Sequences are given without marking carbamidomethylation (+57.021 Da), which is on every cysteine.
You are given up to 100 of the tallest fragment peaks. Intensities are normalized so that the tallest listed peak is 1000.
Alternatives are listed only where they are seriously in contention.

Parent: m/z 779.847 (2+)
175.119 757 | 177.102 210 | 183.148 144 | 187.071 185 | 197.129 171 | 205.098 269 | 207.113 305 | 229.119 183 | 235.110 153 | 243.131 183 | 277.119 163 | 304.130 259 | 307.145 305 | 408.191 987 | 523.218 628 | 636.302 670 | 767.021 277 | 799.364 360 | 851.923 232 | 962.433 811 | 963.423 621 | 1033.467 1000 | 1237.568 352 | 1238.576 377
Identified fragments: 307.15: y2 +CK, 408.19: y3 +T, 523.22: y4 +D, 636.30: y5 +L, 799.36: y6 +Y, 962.43: y7 +Y, 1033.47: y8 +A, 1237.57: y10 +GF, 304.13: b3-H2O, 177.10: FG-CO internal, 205.10: FG internal, 229.12: LD internal, 1238.58: y10 iso1
Leading candidate: SSFGFAYYLDTCK (99%)
Mods: only the fixed ones
Molecular formula: C72H99N15O22S
Calculated monoisotopic mass: 1557.6810 Da
Share of listed intensity explained: 67%
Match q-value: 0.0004
Measured neutral mass: 1557.679 Da

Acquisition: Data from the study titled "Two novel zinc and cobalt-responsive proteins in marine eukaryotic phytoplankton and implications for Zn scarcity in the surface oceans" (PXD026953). Log-phase biomass pooled from duplicate cultures; SDS/HEPES lysis, DTT/iodoacetamide, magnetic bead (SP3-like) cleanup, overnight trypsin digestion; reverse-phase LC-MS/MS on a Q Exactive, technical triplicate injections, spectral counting. The sample: organism: Thalassiosira pseudonana; strain: CCMP1335; material: whole cells; treatment: cobalt added (no zinc); time: log phase; medium: EDTA-buffered trace metal seawater medium. Digestion of the proteins employed trypsin. Mass spectrometer: Q Exactive.